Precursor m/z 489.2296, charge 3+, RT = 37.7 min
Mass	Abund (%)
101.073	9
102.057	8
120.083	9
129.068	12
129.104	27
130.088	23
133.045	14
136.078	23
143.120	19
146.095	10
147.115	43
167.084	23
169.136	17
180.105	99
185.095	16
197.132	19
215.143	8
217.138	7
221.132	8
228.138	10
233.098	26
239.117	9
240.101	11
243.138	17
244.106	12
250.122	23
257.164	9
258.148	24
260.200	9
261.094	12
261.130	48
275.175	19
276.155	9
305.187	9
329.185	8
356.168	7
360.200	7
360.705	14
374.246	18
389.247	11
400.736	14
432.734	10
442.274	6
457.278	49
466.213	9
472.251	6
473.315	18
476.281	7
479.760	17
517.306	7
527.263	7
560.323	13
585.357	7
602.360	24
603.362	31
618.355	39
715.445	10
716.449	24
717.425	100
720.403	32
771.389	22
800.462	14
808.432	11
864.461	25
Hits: {"NYSGLC[+57.0215]PFHNEK": "probable"}
Mods: carbamidomethylation on C6 | Formula: C64H92N18O20S | Share of listed intensity explained: 21% | Organism: Brochothrix thermosphacta | Order taken from the database: N1-L5, P7-F8, H9-N10
Ions assigned:
147.115,y_1
276.155,y_2
527.263,y_4
771.389,y_6
466.213,y_7^2+
129.104,y_1-H2O
130.088,y_1-NH3
258.148,y_2-H2O
261.094,b_2-NH3
250.122,a_2
102.057,imm E
120.083,imm F
133.045,imm C(cam)
136.078,imm Y

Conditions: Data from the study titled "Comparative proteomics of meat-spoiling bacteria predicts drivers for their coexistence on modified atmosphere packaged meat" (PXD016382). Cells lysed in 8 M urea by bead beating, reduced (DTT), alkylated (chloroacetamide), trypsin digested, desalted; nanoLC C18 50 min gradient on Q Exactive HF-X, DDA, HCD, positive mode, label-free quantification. Sample conditions: material: bacterial cells; medium: meat simulation medium; time: exponential growth phase. Proteins were subjected to digestion with trypsin. Which instrument and fragmentation? Q Exactive HF-X and HCD.